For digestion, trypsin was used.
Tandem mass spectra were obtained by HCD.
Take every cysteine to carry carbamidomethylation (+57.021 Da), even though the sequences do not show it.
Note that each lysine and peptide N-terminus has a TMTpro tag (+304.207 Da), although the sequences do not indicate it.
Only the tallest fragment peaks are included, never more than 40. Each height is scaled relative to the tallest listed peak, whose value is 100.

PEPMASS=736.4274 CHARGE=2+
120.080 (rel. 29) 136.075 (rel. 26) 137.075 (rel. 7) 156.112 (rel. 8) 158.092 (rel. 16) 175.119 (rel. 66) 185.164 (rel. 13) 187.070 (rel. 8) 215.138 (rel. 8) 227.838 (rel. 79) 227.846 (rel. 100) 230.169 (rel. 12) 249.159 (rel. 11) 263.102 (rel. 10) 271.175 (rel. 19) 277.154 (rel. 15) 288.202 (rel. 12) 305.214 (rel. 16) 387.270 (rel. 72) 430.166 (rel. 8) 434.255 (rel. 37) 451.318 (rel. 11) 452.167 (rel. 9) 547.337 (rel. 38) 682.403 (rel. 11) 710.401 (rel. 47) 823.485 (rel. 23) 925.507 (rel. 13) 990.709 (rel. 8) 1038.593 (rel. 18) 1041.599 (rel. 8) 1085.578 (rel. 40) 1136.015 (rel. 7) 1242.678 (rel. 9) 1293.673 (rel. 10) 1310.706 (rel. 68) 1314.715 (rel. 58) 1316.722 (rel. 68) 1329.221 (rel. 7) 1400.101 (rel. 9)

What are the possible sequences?
ELYLFDVLR, near certain, 99%

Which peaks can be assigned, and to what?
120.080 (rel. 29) [F immonium] 136.075 (rel. 26) [Y immonium] 137.075 (rel. 7) [unknown] 156.112 (rel. 8) [unknown] 158.092 (rel. 16) [y_1-NH3] 175.119 (rel. 66) [y_1] 185.164 (rel. 13) [unknown] 187.070 (rel. 8) [unknown] 215.138 (rel. 8) [unknown] 227.838 (rel. 79) [unknown] 227.846 (rel. 100) [unknown] 230.169 (rel. 12) [unknown] 249.159 (rel. 11) [int LY-CO] 263.102 (rel. 10) [int FD] 271.175 (rel. 19) [y_2-NH3] 277.154 (rel. 15) [int LY] 288.202 (rel. 12) [y_2] 305.214 (rel. 16) [cleaved tag] 387.270 (rel. 72) [y_3] 430.166 (rel. 8) [unknown] 434.255 (rel. 37) [b_1] 451.318 (rel. 11) [unknown] 452.167 (rel. 9) [unknown] 547.337 (rel. 38) [b_2] 682.403 (rel. 11) [a_3] 710.401 (rel. 47) [b_3] 823.485 (rel. 23) [b_4] 925.507 (rel. 13) [y_7] 990.709 (rel. 8) [unknown] 1038.593 (rel. 18) [y_8] 1041.599 (rel. 8) [unknown] 1085.578 (rel. 40) [b_6] 1136.015 (rel. 7) [unknown] 1242.678 (rel. 9) [unknown] 1293.673 (rel. 10) [unknown] 1310.706 (rel. 68) [unknown] 1314.715 (rel. 58) [unknown] 1316.722 (rel. 68) [unknown] 1329.221 (rel. 7) [unknown] 1400.101 (rel. 9) [unknown]

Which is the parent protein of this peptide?
Asparagine synthetase [glutamine-hydrolyzing] (ASNS, P08243), residues 396 to 404.

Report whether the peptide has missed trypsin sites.
It has none.